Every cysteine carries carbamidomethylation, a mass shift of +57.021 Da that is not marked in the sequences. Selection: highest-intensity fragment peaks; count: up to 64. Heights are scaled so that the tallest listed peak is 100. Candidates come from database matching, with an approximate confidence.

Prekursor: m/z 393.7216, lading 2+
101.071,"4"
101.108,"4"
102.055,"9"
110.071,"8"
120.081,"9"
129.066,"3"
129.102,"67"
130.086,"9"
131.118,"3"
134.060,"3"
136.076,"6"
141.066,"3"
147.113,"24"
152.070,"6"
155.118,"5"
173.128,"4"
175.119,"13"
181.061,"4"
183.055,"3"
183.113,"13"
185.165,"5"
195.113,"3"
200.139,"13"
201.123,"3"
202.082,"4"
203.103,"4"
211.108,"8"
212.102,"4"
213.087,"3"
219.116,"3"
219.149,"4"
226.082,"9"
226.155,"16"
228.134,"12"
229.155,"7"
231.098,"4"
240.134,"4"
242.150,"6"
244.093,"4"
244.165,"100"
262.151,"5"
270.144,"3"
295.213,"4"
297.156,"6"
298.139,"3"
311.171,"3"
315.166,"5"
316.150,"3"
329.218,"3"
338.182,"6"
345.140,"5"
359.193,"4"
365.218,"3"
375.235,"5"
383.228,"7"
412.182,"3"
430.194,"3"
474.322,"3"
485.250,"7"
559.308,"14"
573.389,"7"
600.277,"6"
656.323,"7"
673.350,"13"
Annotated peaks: 101.108 immonium K, 129.102 y1-H2O, 130.086 y1-NH3, 147.113 y1, 173.128 int(SI-CO), 183.113 int(SI-H2O), 200.139 a2, 201.123 int(SI), 202.082 int(NS), 211.108 b2-NH3, 213.087 int(DP), 226.155 y2-H2O, 228.134 b2, 244.165 y2, 297.156 b3-H2O, 298.139 b3-NH3, 315.166 b3, 316.150 int(SID), 359.193 y3, 430.194 int(NSID), 559.308 y5, 656.323 y6-NH3, 673.350 y6
Top hit: LNSIDPK [firm, 99%]
Mods: none
Precursor error: +0.4 ppm
Bond coverage: 6 of 6
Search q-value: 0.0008
Neutral mass: 785.429 Da
Stretches of unproven order: none

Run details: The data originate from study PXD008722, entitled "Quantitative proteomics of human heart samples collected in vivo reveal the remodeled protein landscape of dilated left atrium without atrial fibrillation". Sample from Homo sapiens. Conditions of this sample: material: right atrium biopsy; clinical group: mitral valve regurgitation; fraction: 2. The protein sample was treated with trypsin for digestion. Acquisition details: instrument Q Exactive, fragmentation HCD.